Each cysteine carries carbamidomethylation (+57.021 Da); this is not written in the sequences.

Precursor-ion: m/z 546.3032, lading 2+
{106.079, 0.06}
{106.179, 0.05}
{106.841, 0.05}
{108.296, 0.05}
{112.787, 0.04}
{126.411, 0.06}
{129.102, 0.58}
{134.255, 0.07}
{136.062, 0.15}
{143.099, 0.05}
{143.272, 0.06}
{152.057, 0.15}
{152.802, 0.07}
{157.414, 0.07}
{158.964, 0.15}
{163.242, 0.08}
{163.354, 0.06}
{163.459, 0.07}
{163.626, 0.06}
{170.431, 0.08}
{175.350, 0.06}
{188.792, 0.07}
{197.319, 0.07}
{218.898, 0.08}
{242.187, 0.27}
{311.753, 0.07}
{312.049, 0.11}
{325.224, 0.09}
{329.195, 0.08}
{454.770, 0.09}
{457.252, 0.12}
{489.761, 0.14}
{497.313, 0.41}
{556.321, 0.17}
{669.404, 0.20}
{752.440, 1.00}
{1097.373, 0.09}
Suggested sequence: LKT(ph)LVQGPR
ID confidence: high
Theoretical neutral mass: 1090.5900 Da
Mass error: +1.7 ppm
Neutral mass: 1090.592 Da
Stretches of unproven order: G7-R9
What each peak is: 242.187 = b2 | 325.224 = b3-H3PO4 | 329.195 = y3 | 457.252 = y4 | 489.761 = y8^2 | 497.313 = parent-H3PO4^2 | 556.321 = y5 | 669.404 = y6 | 752.440 = y7-H3PO4

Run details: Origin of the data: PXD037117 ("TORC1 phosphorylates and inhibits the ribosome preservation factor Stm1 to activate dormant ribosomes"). Organisms in this study: Saccharomyces cerevisiae and Homo sapiens. Sample conditions: extract: phosphopeptides (Fe(III)-IMAC enrichment). Acquired on Orbitrap Fusion Lumos.